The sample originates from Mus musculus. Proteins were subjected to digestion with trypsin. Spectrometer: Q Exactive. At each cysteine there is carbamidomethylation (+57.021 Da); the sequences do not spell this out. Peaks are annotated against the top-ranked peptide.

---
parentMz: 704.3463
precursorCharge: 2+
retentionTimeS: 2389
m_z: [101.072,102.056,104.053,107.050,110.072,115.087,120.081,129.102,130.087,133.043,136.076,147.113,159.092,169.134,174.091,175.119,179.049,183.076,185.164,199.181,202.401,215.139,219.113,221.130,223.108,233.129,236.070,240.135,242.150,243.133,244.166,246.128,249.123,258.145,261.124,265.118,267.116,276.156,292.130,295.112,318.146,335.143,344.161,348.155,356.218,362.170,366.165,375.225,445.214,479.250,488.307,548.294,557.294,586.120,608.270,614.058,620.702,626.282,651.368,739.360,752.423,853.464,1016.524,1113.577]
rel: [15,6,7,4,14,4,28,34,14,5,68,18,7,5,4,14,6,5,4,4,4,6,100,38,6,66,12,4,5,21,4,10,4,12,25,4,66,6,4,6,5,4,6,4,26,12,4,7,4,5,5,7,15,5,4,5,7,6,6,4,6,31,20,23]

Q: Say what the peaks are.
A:
  147.113 y1 +K
  276.156 y2 +E
  375.225 y3 +V
  488.307 y4 +L
  651.368 y5 +Y
  752.423 y6 +T
  853.464 y7 +T
  1016.524 y8 +Y
  1113.577 y9 +P
  557.294 y9^2+
  295.112 b2 +YM
  129.102 y1-H2O
  130.087 y1-NH3
  258.145 y2-H2O
  548.294 y9-H2O^2+
  267.116 a2
  344.161 internal PYT-H2O
  348.155 internal YTT-H2O
  362.170 internal PYT
  366.165 internal YTT
  479.250 internal TTYL
  626.282 internal PYTTY
  102.056 imm(E)
  104.053 imm(M)
  136.076 imm(Y)

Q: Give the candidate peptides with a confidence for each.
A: {"YMPYTTYLVEK": "99%"}

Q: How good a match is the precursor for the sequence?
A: Theoretical m/z = 704.3469, thus error = -0.8 ppm.

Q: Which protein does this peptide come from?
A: Phosphatidylinositol glycan anchor biosynthesis, class G (Pigg, D3Z3Y1), residues 89 to 99.

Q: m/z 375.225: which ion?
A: m/z 375.225, ion y3, the last 3 residues (VEK), charge 1+.

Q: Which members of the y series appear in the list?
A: y1, y2, y3, y4, y5, y6, y7, y8 and y9.